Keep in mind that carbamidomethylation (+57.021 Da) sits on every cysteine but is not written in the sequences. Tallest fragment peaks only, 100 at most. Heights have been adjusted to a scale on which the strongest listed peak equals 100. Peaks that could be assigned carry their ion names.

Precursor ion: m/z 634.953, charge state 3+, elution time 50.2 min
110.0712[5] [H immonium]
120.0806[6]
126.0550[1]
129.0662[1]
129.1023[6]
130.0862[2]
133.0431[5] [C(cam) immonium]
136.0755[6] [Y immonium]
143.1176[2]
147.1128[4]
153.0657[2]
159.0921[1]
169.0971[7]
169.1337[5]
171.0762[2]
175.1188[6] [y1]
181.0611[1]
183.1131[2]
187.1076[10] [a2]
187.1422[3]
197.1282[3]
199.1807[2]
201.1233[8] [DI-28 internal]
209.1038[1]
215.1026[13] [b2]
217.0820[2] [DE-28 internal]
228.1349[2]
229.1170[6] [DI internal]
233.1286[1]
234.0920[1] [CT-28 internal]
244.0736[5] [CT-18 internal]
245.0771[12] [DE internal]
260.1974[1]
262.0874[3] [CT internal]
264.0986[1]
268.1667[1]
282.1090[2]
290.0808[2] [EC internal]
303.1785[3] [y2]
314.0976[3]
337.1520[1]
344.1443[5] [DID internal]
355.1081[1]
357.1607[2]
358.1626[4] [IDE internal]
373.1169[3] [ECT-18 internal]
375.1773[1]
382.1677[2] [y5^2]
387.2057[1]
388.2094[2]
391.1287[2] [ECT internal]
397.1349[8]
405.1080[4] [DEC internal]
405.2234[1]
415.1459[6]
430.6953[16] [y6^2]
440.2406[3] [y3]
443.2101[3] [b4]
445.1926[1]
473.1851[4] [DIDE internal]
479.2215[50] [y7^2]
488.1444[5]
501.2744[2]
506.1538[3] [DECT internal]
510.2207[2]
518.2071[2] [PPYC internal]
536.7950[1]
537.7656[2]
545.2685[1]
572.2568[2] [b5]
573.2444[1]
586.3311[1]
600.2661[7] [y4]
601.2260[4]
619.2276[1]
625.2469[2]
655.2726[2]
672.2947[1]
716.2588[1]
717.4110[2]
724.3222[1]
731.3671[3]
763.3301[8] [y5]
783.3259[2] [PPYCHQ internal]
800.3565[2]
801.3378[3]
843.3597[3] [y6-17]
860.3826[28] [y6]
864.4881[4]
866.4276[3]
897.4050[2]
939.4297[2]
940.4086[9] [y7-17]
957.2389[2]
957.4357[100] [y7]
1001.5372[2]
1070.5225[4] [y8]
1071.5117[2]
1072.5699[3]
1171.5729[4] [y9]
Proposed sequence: VDIDECTIPPYCHQR
Match confidence: secure, 99%
Mods: only the fixed ones
Elemental formula: C80H123N23O27S2
Explained intensity: 71%
Order not fixed by the main ion series: V1-D2, I3-D4

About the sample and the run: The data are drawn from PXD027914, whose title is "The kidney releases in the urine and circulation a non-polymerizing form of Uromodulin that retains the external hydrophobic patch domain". Sample species: Homo sapiens. Sample details: material: urine; method: Orbitrap Exploris 480, FAIMS 3 compensation voltages, 180 min gradient. Digestion: trypsin. Fragmentation type: HCD.